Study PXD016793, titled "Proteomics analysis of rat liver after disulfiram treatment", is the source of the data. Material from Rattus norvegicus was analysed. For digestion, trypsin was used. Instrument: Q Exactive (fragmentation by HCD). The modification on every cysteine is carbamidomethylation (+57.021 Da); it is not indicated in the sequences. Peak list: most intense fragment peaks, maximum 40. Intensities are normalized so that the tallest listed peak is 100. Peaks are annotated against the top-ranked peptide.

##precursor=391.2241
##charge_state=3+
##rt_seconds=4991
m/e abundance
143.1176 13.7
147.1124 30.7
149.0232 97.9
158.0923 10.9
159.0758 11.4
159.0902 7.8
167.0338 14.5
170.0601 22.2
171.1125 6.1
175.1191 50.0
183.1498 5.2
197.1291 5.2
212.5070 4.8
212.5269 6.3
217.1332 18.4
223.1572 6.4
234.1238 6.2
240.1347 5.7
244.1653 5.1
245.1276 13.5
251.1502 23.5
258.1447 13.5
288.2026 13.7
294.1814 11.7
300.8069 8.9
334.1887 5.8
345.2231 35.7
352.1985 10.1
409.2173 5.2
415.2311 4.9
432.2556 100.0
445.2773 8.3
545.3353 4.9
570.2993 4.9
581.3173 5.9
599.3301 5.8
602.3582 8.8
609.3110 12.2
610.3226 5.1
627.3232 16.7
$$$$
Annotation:
y1 +R 175.12
y2 +L 288.20
y3 +G 345.22
y4 +S 432.26
y5 +L 545.34
y6 +G 602.36
b2 +LH 251.15
b3 +T 352.20
b5 +FA 570.30
b6 +G 627.32
y1-NH3 158.09
y4-NH3 415.23
b3-H2O 334.19
b6-H2O 609.31
a2 223.16
a6 599.33
GL-CO internal 143.12
GL internal 171.11
GLS-H2O internal 240.13
GLS internal 258.14
Rank 1: LHTFAGLSGLR
Reliability: firm
Other contenders: nothing close
Chemical formula: C53H86N16O14 | Theoretical neutral mass: 1170.6509 Da | Error: -0.4 ppm | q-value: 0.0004 | Measured neutral mass: 1170.650 Da